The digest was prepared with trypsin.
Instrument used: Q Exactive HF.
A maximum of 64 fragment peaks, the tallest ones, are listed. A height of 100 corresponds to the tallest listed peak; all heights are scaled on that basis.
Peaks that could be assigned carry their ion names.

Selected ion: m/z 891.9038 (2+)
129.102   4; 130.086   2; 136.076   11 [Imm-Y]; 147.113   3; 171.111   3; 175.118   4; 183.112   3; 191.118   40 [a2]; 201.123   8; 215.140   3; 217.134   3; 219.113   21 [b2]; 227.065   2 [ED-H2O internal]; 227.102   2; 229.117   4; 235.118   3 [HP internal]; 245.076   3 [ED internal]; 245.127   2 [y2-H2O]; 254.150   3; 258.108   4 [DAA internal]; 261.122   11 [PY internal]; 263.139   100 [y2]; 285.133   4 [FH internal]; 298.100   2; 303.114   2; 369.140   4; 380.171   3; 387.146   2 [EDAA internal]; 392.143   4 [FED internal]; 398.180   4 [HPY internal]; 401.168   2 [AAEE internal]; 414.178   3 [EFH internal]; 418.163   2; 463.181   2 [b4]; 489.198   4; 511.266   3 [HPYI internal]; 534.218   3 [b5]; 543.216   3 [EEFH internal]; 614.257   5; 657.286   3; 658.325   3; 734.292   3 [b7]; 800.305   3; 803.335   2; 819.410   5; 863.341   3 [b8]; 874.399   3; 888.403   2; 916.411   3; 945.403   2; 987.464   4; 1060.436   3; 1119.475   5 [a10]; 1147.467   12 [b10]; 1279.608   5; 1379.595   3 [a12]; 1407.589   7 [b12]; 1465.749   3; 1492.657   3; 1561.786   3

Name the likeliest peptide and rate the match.
AFEDAAEEFHPYIPF (near certain, 99%)

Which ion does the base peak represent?
m/z 263.139 is due to y2, that is, the last 2 residues (PF), charge 1+.

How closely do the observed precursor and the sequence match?
The theoretical value, m/z 891.9041, yields a relative error of -0.4 ppm.

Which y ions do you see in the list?
y2.